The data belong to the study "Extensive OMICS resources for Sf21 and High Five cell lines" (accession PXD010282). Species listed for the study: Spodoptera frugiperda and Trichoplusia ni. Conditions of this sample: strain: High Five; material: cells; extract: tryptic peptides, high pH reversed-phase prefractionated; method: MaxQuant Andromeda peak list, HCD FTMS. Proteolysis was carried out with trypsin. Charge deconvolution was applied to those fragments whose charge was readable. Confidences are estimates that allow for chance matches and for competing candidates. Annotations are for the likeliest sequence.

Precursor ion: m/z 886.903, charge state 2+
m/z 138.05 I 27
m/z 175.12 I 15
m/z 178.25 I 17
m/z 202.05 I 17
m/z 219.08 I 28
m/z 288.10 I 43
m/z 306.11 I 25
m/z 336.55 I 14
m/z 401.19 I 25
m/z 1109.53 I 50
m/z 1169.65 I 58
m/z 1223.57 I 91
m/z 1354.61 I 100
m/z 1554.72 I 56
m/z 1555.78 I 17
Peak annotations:
y1 +R	175.12
y9	1109.53
y10 +N	1223.57
y11 +M	1354.61
y13 +SI	1554.72
b2 +AM[Oxidation]	219.08
b3 +S	306.11
b3-H2O	288.10
b4-H2O	401.19
Proposed sequence: AM[Oxidation]SIMNSFVN[Ammonia-loss]DIFER
Estimated confidence: less likely